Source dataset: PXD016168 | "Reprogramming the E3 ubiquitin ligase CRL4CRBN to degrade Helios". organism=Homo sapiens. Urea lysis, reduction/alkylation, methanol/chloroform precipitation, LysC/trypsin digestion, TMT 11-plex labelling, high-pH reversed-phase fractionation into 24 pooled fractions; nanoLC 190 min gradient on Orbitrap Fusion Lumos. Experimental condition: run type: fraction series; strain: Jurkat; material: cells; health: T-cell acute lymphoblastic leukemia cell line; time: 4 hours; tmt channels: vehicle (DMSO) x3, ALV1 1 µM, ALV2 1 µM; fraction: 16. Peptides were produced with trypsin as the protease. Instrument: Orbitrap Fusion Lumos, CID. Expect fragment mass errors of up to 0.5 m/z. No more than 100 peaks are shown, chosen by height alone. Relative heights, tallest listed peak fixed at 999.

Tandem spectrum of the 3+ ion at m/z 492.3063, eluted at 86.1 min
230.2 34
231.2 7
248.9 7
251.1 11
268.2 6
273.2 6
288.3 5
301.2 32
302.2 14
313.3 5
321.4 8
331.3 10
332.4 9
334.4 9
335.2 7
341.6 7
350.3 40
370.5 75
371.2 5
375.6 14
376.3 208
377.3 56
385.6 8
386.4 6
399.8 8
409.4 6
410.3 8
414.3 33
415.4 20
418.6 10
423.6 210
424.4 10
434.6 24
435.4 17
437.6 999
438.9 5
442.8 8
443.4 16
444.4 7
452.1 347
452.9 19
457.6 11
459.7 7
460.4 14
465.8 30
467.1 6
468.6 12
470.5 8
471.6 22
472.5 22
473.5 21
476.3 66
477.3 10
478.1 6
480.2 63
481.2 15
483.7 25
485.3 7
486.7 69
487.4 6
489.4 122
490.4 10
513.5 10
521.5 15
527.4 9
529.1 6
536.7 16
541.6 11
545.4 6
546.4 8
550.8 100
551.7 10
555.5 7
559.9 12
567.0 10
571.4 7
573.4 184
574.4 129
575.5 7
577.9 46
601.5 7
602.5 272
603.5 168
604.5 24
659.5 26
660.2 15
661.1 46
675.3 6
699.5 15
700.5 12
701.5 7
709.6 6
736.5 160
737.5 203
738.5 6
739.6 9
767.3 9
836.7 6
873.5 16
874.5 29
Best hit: (+229.16)-ITEYHLLK(+229.16) (0.99)
PTMs: a TMT 6/10/11-plex tag on the N-terminus and a TMT 6/10/11-plex tag on K8 | Chemical formula: C64[13C]8H117N13[15N]2O17 | Calculated mass: 1473.8961 Da | Matched intensity: 56% | From protein: Probable RNA-binding protein 18 (RBM18, Q96H35) | Protein positions: 36-43 | Neutral mass: 1473.897 Da | Order not shown by the fragments: I1-E3
Fragment annotation: 370.5 y4^2+; 376.3 y1; 377.3 y1 iso1; 437.6 b5^2+; 452.1 y5^2+; 489.4 y2; 490.4 y2 iso1; 550.8 b7^2+; 573.4 b3; 602.5 y3; 736.5 b4